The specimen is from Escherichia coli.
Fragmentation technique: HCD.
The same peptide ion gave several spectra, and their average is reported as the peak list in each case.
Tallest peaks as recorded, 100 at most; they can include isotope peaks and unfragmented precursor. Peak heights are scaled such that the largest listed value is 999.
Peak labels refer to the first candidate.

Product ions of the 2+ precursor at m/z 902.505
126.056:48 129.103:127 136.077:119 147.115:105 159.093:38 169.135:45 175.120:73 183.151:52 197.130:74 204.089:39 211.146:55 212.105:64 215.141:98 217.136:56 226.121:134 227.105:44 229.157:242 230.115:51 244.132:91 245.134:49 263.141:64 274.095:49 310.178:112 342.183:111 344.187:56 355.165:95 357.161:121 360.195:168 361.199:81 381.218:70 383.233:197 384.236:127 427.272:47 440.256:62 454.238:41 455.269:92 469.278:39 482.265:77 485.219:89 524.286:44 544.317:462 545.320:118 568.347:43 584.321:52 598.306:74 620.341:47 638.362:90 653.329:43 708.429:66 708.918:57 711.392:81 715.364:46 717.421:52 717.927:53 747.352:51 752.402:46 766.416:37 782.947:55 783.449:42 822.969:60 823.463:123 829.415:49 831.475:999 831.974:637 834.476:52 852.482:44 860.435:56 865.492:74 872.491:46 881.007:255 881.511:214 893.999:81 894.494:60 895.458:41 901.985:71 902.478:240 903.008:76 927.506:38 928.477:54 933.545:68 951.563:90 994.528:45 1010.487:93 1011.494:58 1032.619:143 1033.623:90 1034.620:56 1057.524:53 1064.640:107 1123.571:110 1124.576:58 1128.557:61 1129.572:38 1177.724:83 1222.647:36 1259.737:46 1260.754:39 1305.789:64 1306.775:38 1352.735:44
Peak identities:
147.115  y1+ +K
310.178  y2+ +Y
381.218  y3+ +A
482.265  y4+ +T
708.429  y6+ +LL
823.463  y7+ +D
951.563  y8+ +K
1064.640  y9+ +L
1177.724  y10+ +L
1305.789  y11+ +Q
717.421  y12++ +Q
782.947  y13++ +M
831.475  y14++ +P
129.103  y1-H2O+
933.545  y8-H2O+
708.918  y12-NH3++
822.969  y14-NH3++
893.999  precursor-NH3++
357.161  internal-PMQ
485.219  internal-PMQQ
598.306  internal-PMQQL
711.392  internal-PMQQLL
136.077  Y immonium
717.927  y12++ isotope
783.449  y13++ isotope
831.974  y14++ isotope
894.494  precursor-NH3++ isotope
1306.775  y11+ isotope
Top hit: (carb)-VPMQQLLKDLLTAYK
Confidence in the match: 0.99
Also possible: none
Elemental formula: C82H138N20O23S
Theoretical neutral mass: 1802.9964 Da
Intensity explained: 39%
Order taken from the database: none